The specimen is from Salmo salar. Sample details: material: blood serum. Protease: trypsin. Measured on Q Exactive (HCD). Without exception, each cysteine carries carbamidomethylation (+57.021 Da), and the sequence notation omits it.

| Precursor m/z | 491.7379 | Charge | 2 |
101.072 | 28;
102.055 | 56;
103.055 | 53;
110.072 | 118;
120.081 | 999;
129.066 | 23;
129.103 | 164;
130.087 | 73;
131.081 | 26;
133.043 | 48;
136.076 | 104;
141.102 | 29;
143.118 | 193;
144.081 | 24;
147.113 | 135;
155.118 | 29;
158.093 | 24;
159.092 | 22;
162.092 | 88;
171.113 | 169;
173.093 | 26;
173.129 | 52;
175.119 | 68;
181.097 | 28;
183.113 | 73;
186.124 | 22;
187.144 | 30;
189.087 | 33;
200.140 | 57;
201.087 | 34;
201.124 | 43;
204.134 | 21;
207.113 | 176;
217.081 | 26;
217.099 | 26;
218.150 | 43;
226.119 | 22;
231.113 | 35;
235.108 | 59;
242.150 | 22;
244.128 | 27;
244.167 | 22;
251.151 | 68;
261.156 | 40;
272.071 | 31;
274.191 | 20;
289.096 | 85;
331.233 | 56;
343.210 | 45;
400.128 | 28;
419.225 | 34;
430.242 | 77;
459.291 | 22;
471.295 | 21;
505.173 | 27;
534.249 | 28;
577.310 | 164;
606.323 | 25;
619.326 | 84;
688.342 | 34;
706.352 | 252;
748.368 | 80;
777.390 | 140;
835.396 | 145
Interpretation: FSECKSPK, firm
Formula: C42H67N11O14S
Calculated mass: 981.4590 Da
Matched intensity: 43%
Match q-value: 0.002
Organism: Salmo salar
Measured neutral mass: 981.461 Da
Order not shown by the fragments: K5-S6
Assignments: 102.06 -> immonium E, 120.08 -> immonium F, 129.10 -> y1-H2O+, 130.09 -> y1-NH3+, 133.04 -> immonium C(cam), 147.11 -> y1+, 207.11 -> a2+, 217.10 -> b2-H2O+, 235.11 -> b2+, 244.17 -> y2+, 459.29 -> y4+, 619.33 -> y5+, 748.37 -> y6+, 835.40 -> y7+